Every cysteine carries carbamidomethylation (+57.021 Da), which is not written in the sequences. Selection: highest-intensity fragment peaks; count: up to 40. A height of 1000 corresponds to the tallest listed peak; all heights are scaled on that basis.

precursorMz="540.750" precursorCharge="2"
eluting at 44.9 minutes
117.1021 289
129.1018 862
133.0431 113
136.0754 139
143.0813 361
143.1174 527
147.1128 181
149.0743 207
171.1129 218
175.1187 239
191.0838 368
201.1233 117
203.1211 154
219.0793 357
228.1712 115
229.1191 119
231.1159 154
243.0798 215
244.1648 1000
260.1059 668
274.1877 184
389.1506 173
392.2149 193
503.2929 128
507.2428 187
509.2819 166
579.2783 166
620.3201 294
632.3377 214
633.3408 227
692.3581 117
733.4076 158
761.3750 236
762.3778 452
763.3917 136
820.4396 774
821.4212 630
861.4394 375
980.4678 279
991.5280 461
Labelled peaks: {"y1": 147.1128, "y2": 244.1648, "y5": 579.2783, "y6": 692.3581, "b2": 260.1059, "b3": 389.1506, "y1-H2O": 129.1018, "b2-NH3": 243.0798, "imm. Y": 136.0754}
Shortlist:
1. MQELYGDPK (confident, 99%)
PTMs: none | Elemental formula: C47H73N11O16S | Share of listed intensity explained: 29% | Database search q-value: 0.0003 | Precursor neutral mass: 1079.485 Da | Order not fixed by the main ion series: M1-Q2, Y5-D7
Likely interfering peptide: VCSLIDSGTK [z=2] - y4 392.2149, y5 507.2428, y6 620.3201, y7 733.4076, y8 820.4396, y9 980.4678

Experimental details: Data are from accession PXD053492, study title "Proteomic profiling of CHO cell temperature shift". Species of origin: Cricetulus griseus. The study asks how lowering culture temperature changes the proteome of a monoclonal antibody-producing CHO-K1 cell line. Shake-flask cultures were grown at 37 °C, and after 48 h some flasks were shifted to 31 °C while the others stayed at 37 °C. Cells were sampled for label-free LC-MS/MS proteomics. Recorded for this sample: strain: CHO-K1 (monoclonal antibody producing); material: cells; medium: SFM-II; treatment: temperature shift to 31 °C. The peptides result from digestion with trypsin. Fragmentation was carried out by HCD, with Orbitrap Eclipse as the instrument.